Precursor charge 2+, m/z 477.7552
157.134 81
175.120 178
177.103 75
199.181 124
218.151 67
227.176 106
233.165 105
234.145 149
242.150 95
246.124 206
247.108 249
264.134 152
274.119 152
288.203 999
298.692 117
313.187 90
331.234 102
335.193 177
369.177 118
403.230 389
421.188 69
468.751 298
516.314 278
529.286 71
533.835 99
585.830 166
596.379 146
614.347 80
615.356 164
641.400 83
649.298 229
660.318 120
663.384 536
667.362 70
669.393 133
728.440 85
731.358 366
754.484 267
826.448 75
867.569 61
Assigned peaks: 175.120 y1 +R | 288.203 y2 +L | 403.230 y3 +D | 516.314 y4 +I | 663.384 y5 +F | 826.448 y6 +Y | 274.119 b2-H2O | 421.188 b3-H2O | 649.298 b5-H2O | 264.134 a2 | 468.751 p-H2O++
First choice: QYFIDLR (0.99)
Modified residues: none; Formula: C45H67N11O12; Mass error: -1.3 ppm; Matched intensity: 47%; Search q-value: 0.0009; Protein match: Uncharacterized protein (CHLRE_06g251150v5, A8HYP8); Species: Chlamydomonas reinhardtii; Measured neutral mass: 953.496 Da

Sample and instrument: The analysed material came from Chlamydomonas reinhardtii. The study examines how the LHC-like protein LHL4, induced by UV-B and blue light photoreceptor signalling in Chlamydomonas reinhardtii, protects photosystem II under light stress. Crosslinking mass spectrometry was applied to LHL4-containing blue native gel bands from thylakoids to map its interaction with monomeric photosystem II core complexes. Digestion enzyme: trypsin. Spectrometer: Orbitrap Exploris 480.